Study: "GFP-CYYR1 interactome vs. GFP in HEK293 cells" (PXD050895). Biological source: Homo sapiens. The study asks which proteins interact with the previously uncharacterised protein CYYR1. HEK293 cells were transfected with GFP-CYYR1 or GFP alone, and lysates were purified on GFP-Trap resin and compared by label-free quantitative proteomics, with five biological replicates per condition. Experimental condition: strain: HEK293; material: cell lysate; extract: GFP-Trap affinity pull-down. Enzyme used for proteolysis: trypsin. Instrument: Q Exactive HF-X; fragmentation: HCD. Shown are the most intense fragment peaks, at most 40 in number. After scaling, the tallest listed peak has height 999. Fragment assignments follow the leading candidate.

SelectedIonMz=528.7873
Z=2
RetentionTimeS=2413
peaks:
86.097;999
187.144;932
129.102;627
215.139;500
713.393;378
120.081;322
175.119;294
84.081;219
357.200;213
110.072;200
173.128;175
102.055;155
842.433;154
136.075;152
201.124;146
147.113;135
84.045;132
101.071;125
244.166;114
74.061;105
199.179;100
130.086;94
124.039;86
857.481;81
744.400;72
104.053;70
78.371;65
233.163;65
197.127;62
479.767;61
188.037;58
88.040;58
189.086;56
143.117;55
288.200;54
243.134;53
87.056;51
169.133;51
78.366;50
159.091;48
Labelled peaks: 175.119 y1 +R | 713.393 y6 | 357.200 y6++ | 842.433 y7 +E | 215.139 b2 +TL | 197.127 b2-H2O | 74.061 a1 | 187.144 a2 | 243.134 internal-LE | 84.045 immonium E-H2O | 86.097 immonium L/I | 101.071 immonium Q | 102.055 immonium E
Matches:
1) TLEPQELAR (0.90)
Calculated monoisotopic mass: 1055.5611 Da; Explained intensity: 56%; Cleavages seen: 3 of 8; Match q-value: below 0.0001; Protein: Ataxin-2-like protein (ATXN2L, Q8WWM7); Organism: Homo sapiens